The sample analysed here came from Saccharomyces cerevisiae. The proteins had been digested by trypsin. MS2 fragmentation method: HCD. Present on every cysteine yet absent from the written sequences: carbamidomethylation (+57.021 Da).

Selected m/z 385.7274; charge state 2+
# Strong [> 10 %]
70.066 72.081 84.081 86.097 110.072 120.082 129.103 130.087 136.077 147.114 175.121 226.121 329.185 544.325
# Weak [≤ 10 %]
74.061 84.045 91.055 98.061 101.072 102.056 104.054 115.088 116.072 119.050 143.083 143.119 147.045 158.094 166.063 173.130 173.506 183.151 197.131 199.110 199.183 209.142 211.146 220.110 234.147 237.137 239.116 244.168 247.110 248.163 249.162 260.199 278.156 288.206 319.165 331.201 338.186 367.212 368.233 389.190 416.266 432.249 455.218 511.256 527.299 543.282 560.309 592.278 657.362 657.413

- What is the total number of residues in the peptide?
  Its length is 7 residues.

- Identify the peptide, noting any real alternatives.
  IPQIGDK
Assignment confidence: 0.99
Competing matches: -

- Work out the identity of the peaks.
  imm P = 70.066, imm Q-17 = 84.045, imm K-17 = 84.081, imm L/I = 86.097, imm Q = 101.072, y1-18 = 129.103, y1-17 = 130.087, y1 = 147.114, a2 = 183.151, b2 = 211.146, y3 = 319.165, y6^2+ = 329.185, y4 = 432.249, internal-PQIGD = 511.256, y5-17 = 543.282, y5 = 560.309, y6 = 657.362